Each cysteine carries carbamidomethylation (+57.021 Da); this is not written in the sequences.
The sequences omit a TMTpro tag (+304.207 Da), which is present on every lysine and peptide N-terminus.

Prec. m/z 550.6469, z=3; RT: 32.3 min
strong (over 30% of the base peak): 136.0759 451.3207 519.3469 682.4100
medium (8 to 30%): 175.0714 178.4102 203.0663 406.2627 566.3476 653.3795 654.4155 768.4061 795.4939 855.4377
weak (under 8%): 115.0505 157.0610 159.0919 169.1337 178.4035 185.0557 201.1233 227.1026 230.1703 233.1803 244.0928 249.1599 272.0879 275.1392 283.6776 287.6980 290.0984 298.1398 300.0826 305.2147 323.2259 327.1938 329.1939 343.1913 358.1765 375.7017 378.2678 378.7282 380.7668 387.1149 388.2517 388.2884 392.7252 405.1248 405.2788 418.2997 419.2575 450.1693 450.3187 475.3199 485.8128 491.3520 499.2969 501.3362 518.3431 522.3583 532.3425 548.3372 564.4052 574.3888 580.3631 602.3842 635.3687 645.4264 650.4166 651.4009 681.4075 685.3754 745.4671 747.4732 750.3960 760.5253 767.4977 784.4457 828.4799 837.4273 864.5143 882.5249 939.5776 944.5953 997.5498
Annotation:
* 136.0759 = Y immonium
* 175.0714 = int. SD-CO
* 185.0557 = int. SD-H2O
* 201.1233 = int. IS
* 203.0663 = int. SD
* 272.0879 = int. SDS-H2O
* 283.6776 = y2²⁺
* 290.0984 = int. SDS
* 305.2147 = tag ion
* 327.1938 = y3²⁺
* 375.7017 = y4-H2O²⁺
* 378.2678 = a1
* 405.1248 = int. SDSD
* 406.2627 = b1
* 451.3207 = y1
* 491.3520 = a2
* 501.3362 = b2-H2O
* 519.3469 = b2
* 548.3372 = y2-H2O
* 566.3476 = y2
* 635.3687 = y3-H2O
* 653.3795 = y3
* 654.4155 = a3
* 682.4100 = b3
* 750.3960 = y4-H2O
* 767.4977 = a4
* 768.4061 = y4
* 795.4939 = b4
* 837.4273 = y5-H2O
* 855.4377 = y5
* 864.5143 = b5-H2O
* 882.5249 = b5
* 997.5498 = b6
Match: TLYISDSDK
Est. probability: 99%
Also possible: none
Modifications: only the fixed ones
Molecular formula: C61[13C]14H122N12[15N]4O24
Theoretical neutral mass: 1648.9169 Da
Mass error: +1.2 ppm
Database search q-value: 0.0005
Protein match: Recombining binding protein suppressor of hairless (RBPJ, Q06330)
Location: 127-135
Protein's organism: Homo sapiens
Measured neutral mass: 1648.919 Da
Order not shown by the fragments: none

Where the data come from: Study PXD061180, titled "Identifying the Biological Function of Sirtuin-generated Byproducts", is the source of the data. The biological material was derived from Homo sapiens. Conditions of this sample: strain: HCT116; material: cell lysate; extract: soluble fraction after 48-58 °C heat gradient; multiplexed treatments: water control, O-acetyl-ADP-ribose, ADP-ribose, nicotinamide, NAD, AMP (1 mM each). Proteins were digested with trypsin. Measured on Orbitrap Fusion Lumos (HCD).